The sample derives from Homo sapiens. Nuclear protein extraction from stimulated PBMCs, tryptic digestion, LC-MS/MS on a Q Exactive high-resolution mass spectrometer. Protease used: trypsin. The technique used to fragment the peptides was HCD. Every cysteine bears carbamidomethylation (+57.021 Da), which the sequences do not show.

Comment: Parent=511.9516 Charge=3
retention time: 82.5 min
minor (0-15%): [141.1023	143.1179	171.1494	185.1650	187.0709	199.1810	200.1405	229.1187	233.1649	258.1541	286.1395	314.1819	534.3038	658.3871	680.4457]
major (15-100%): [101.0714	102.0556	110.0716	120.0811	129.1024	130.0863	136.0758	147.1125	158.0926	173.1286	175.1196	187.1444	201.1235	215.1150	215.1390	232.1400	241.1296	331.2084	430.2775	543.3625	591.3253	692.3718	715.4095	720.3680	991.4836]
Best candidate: TRYIGEVGDIVVGR (prob. 99%)
Formula: C67H112N20O21
Precursor error: +1.2 ppm
Intensity explained: 60%
Backbone bonds with an ion: 11 of 13
Protein: Exosome complex component RRP4 (EXOSC2, Q13868)
Precursor neutral mass: 1532.833 Da
Residues the ladder does not order: T1-R2, Y3-I4
Peak assignments:
ion	m/z
y1	175.1196
y2	232.1400
y3	331.2084
y4	430.2775
y5	543.3625
y6	658.3871
y7	715.4095
b2	258.1541
b4	534.3038
b5	591.3253
b6	720.3680
b9	991.4836
y1-NH3	158.0926
y2-NH3	215.1150
y3-NH3	314.1819
b2-NH3	241.1296
a6	692.3718
internal GE	187.0709
internal EV-CO	201.1235
internal EV	229.1187
internal GEV	286.1395
imm. E	102.0556
imm. Y	136.0758